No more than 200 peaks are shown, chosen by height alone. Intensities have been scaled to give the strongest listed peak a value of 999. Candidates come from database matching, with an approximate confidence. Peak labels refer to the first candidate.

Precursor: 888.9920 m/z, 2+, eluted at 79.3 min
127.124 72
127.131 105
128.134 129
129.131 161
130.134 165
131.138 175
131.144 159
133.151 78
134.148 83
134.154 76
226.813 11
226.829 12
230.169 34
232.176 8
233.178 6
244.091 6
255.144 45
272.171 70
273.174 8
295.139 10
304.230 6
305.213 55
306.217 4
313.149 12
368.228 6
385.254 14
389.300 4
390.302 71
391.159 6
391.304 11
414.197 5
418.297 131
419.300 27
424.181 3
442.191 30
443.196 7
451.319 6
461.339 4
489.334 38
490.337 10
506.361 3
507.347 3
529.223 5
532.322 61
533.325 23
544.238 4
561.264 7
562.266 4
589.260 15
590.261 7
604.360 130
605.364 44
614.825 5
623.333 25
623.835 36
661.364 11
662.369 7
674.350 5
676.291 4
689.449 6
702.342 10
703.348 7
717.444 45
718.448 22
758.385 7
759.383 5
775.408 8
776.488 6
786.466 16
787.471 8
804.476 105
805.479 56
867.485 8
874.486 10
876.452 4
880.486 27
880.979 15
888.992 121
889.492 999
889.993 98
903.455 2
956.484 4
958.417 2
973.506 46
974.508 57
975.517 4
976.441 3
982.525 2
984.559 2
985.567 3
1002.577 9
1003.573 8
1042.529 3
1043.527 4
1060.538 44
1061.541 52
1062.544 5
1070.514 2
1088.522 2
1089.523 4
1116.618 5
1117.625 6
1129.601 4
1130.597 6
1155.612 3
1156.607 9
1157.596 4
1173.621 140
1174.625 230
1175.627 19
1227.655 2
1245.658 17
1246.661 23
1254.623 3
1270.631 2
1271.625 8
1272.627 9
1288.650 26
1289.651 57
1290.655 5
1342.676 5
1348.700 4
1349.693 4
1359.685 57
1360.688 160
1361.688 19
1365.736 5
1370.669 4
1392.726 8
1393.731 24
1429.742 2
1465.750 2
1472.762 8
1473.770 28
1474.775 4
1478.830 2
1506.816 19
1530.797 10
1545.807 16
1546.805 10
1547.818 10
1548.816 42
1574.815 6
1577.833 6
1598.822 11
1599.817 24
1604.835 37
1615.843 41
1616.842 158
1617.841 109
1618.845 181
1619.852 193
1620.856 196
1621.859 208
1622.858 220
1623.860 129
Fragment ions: 127.124 reporter | 127.131 reporter | 128.134 reporter | 129.131 reporter | 130.134 reporter | 131.138 reporter | 131.144 reporter | 133.151 reporter | 134.148 reporter | 134.154 reporter | 244.091 internal NE | 255.144 y2-NH3 | 272.171 y2 | 273.174 y2 isotope | 295.139 internal PTN-H2O | 305.213 intact tag | 306.217 intact tag isotope | 313.149 internal PTN | 368.228 y3-NH3 | 385.254 y3 | 390.302 a1 | 391.159 internal NEF | 391.304 a1 isotope | 418.297 b1 | 419.300 b1 isotope | 442.191 internal PTNE | 443.196 internal PTNE isotope | 461.339 a2 | 489.334 b2 | 490.337 b2 isotope | 532.322 y4 | 533.325 y4 isotope | 589.260 internal PTNEF | 590.261 internal PTNEF isotope | 604.360 b3 | 605.364 b3 isotope | 661.364 y5 | 662.369 y5 isotope | 689.449 a4 | 702.342 internal PTNEFI | 703.348 internal PTNEFI isotope | 717.444 b4 | 718.448 b4 isotope | 758.385 y6-NH3 | 759.383 y6-NH3 isotope | 775.408 y6 | 786.466 b5-H2O | 787.471 b5-H2O isotope | 804.476 b5 | 805.479 b5 isotope | 876.452 y7 | 880.486 parent-NH3++ | 888.992 parent++ | 956.484 y8-NH3 | 973.506 y8 | 984.559 b7-H2O | 985.567 b7-H2O isotope | 1002.577 b7 | 1003.573 b7 isotope | 1042.529 y9-H2O | 1043.527 y9-H2O isotope | 1060.538 y9 | 1061.541 y9 isotope | 1062.544 y9 2nd isotope | 1116.618 b8 | 1117.625 b8 isotope | 1155.612 y10-H2O | 1173.621 y10 | 1227.655 b9-H2O | 1245.658 b9 | 1246.661 b9 isotope | 1270.631 y11-H2O | 1271.625 y11-NH3 | 1272.627 y11-NH3 isotope | 1288.650 y11 | 1359.685 y12 | 1392.726 b10
Top hit: [TMTpro]-IADLSPTNEFIPR, 0.99
Calculated mass: 1775.9742 Da
Mass error: -2.7 ppm
Intensity explained: 45%
Bonds covered: 11 of 12
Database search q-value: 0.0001
Protein: Glycine dehydrogenase (decarboxylating) (gcvP, Q6MPZ6)
Protein's organism: Bdellovibrio bacteriovorus
Observed mass: 1775.969 Da

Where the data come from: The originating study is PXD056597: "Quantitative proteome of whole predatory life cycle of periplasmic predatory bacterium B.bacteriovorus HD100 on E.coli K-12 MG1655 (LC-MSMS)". The origin of the sample is Bdellovibrio bacteriovorus HD100. The proteins had been digested by trypsin. Instrument for these spectra: Orbitrap Fusion Lumos.